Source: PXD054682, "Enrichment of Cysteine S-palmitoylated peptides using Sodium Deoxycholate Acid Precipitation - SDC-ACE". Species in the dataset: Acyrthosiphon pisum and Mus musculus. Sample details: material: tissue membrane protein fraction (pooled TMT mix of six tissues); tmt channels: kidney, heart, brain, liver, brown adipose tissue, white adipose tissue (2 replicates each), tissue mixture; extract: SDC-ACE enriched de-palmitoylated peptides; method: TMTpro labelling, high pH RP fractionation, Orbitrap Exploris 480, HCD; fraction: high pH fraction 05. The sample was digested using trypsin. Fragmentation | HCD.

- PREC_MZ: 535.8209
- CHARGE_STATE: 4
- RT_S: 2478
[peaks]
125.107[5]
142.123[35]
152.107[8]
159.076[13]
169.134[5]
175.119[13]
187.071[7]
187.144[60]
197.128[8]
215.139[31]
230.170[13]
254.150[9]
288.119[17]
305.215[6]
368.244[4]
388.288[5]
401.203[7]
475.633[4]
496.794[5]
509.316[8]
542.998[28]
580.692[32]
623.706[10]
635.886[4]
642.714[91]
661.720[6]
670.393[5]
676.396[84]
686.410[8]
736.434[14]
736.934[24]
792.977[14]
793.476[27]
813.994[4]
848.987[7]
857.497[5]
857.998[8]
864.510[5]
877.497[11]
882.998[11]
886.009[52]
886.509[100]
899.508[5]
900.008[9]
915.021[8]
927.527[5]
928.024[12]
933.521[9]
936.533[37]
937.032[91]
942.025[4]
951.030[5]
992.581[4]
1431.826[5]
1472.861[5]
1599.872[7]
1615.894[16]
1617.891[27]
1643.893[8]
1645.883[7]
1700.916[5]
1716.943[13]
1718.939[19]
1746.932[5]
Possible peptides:
- ITGEITTK[TMTpro]QEQK[TMTpro]R - very strong, 99%
Chemical formula: C80[13C]14H164N22[15N]4O29
Theoretical neutral mass: 2139.2509 Da
Mass error: +1.7 ppm
Matched intensity: 38%
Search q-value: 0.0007
Source protein: Titin (Ttn, A2ASS6)
Location: 538-550
Measured neutral mass: 2139.254 Da
Residues the ladder does not order: Q9-E10, Q11-K12
Explained peaks: [(175.119, "y1"), (187.144, "a2"), (197.128, "b2-H2O"), (215.139, "b2"), (254.150, "b3-H2O"), (288.119, "int. TGE"), (305.215, "tag ion"), (368.244, "y3++"), (401.203, "b4"), (475.633, "y6+++"), (496.794, "y5++"), (509.316, "y7+++"), (542.998, "y8+++"), (580.692, "y9+++"), (623.706, "y10+++"), (642.714, "y11+++"), (676.396, "y12+++"), (813.994, "y8++"), (992.581, "y5")]